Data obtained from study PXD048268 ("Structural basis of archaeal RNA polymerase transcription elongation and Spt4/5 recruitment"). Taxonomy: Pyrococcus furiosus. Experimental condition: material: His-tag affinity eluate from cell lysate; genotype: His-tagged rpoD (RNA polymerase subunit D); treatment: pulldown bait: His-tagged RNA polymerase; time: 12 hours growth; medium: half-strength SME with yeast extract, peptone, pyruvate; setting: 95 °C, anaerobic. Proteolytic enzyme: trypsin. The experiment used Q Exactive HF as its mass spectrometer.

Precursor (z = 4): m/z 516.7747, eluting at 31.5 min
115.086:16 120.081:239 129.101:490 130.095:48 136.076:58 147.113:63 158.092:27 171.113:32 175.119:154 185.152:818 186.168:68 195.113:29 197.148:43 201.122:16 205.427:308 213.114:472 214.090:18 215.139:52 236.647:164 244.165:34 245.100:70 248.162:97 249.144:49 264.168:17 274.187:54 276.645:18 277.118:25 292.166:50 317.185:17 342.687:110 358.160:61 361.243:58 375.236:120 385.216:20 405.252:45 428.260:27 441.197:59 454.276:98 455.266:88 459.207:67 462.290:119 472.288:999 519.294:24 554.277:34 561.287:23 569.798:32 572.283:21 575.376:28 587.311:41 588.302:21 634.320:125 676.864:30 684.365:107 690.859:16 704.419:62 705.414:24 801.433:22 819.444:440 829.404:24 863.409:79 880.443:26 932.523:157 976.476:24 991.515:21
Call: KYLGGQTDKFEIPDPTVR [very strong]
PTMs: none; Formula: C93H146N24O29; Monoisotopic mass: 2063.0688 Da; Error: +0.5 ppm; Explained intensity: 38%; Bonds covered: 12 of 17; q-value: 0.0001; Protein match: DNA-directed RNA polymerase subunit beta (PF1564, Q8U0M3); Protein positions: 761-778; Species: Pyrococcus furiosus; Residues the ladder does not order: K1-Y2, Q6-K9
Interpreted peaks:
115.086 16 unassigned
120.081 239 immonium F
129.101 490 unassigned
130.095 48 unassigned
136.076 58 immonium Y
147.113 63 unassigned
158.092 27 y1-NH3
171.113 32 unassigned
175.119 154 y1
185.152 818 unassigned
186.168 68 unassigned
195.113 29 unassigned
197.148 43 unassigned
201.122 16 unassigned
205.427 308 unassigned
213.114 472 unassigned
214.090 18 unassigned
215.139 52 unassigned
236.647 164 y4 2+
244.165 34 unassigned
245.100 70 unassigned
248.162 97 unassigned
249.144 49 unassigned
264.168 17 a2
274.187 54 y2
276.645 18 unassigned
277.118 25 unassigned
292.166 50 b2
317.185 17 unassigned
342.687 110 y6 2+
358.160 61 unassigned
361.243 58 unassigned
375.236 120 y3
385.216 20 unassigned
405.252 45 b3
428.260 27 unassigned
441.197 59 unassigned
454.276 98 y4-H2O
455.266 88 y4-NH3
459.207 67 unassigned
462.290 119 unassigned
472.288 999 y4
519.294 24 b5
554.277 34 unassigned
561.287 23 b10-NH3 2+
569.798 32 b10 2+
572.283 21 unassigned
575.376 28 unassigned
587.311 41 y5
588.302 21 unassigned
634.320 125 b11 2+
676.864 30 unassigned
684.365 107 y6
690.859 16 b12 2+
704.419 62 unassigned
705.414 24 unassigned
801.433 22 unassigned
819.444 440 unassigned
829.404 24 unassigned
863.409 79 unassigned
880.443 26 unassigned
932.523 157 unassigned
976.476 24 unassigned
991.515 21 b9